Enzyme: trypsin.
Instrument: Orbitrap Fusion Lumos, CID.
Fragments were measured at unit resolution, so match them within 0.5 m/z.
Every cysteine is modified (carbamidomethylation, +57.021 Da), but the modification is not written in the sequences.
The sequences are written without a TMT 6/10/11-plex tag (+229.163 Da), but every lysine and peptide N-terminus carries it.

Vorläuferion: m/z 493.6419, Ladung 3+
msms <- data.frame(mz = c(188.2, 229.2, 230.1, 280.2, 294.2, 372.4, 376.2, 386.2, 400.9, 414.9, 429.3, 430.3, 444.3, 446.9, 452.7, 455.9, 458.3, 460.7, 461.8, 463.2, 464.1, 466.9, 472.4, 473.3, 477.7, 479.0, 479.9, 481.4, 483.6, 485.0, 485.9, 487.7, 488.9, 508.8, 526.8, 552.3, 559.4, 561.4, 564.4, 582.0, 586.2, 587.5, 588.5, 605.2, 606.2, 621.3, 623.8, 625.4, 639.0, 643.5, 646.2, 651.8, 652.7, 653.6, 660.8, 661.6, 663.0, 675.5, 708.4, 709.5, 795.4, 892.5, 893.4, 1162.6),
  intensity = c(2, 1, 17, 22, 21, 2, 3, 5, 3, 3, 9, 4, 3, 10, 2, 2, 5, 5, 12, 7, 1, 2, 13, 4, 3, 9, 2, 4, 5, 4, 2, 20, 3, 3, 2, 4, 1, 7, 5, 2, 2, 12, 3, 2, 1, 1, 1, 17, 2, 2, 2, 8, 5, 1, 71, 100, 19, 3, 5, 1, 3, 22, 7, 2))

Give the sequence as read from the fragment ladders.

From precursor m/z 493.6419 and charge 3+, the neutral mass comes to 1477.904 Da.

The y-ion series, read from the C-terminus, with a start of 19.018 (water plus a proton):
y1 376.2: +357.2 = K(+229.16)
y2 463.2: +87.0 = S
y3 564.4: +101.2 = T
y5 708.4: +144.0 = maybe G + S; order not shown
y6 795.4: +87.0 = S
y7 892.5: +97.1 = P
Spacing between the final y ion and MH+: 586.4 = K(+229.16) with the terminal +229.16

These singly charged ions give only part of the sequence: KPS{144.0}TSK.

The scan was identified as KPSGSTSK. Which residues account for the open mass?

GS weighs 144.053, for the gap of 144.0.
Its calculated mass is 1477.907 Da, and the precursor gives 1477.904.

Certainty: 99%
Explained peaks:
b1++: 294.2
y1: 376.2
b4++: 414.9
y7++: 446.9
b5++: 458.3
y2: 463.2
y2 iso1: 464.1
prec-H2O+++: 487.7
b6++: 508.8
b7++: 552.3
y3: 564.4
b1: 587.5
b1 iso1: 588.5
y5: 708.4
y5 iso1: 709.5
y6: 795.4
y7: 892.5
y7 iso1: 893.4